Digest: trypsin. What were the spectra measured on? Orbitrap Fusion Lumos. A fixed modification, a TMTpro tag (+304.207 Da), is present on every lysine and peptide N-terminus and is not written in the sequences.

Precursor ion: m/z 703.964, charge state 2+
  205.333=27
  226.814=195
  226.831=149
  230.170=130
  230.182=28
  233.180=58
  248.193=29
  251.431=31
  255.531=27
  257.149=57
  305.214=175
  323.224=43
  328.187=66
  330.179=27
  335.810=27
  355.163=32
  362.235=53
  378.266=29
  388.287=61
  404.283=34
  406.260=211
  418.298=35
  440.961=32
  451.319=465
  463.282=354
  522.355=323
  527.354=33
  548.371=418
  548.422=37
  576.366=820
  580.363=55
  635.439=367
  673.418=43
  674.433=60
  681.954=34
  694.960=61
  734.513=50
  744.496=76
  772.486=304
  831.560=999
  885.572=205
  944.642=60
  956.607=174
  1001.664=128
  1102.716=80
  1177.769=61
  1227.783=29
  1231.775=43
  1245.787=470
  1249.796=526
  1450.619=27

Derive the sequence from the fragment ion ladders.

The precursor's neutral mass is 1405.913 Da, given m/z 703.964 and charge 2+.

The y ladder begins at 19.018 (water plus a proton) and is read from the C-terminus:
y1 451.319: +432.301 = K(+304.21)
y2 522.355: +71.036 = A
y3 635.439: +113.084 = L/I
y4 734.513: +99.074 = V
y5 831.560: +97.047 = P
y6 944.642: +113.082 = L/I
y7 1001.664: +57.022 = G
Step from the final y ion to the whole peptide (MH+): 405.26 = T with the terminal +304.21

The b-ion series, read from the N-terminus, with a start of 1.007 (one proton):
b1 406.260: +405.253 = T with the terminal +304.21
b2 463.282: +57.022 = G
b3 576.366: +113.084 = L/I
b4 673.418: +97.052 = P
b5 772.486: +99.068 = V
b6 885.572: +113.086 = L/I
b7 956.607: +71.035 = A
Going from the last b ion to the whole peptide (MH+ minus water): 432.30 = K(+304.21)

The peptide in the match is TGLPVLAK, at 1405.915 Da by calculation. Telling L from I takes more than these masses.

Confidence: 99%
Fragment assignments: 305.21 [tag ion]; 378.27 [a1+]; 406.26 [b1+]; 451.32 [y1+]; 463.28 [b2+]; 522.36 [y2+]; 548.37 [a3+]; 576.37 [b3+]; 635.44 [y3+]; 673.42 [b4+]; 694.96 [prec-H2O++]; 734.51 [y4+]; 744.50 [a5+]; 772.49 [b5+]; 831.56 [y5+]; 885.57 [b6+]; 944.64 [y6+]; 956.61 [b7+]; 1001.66 [y7+]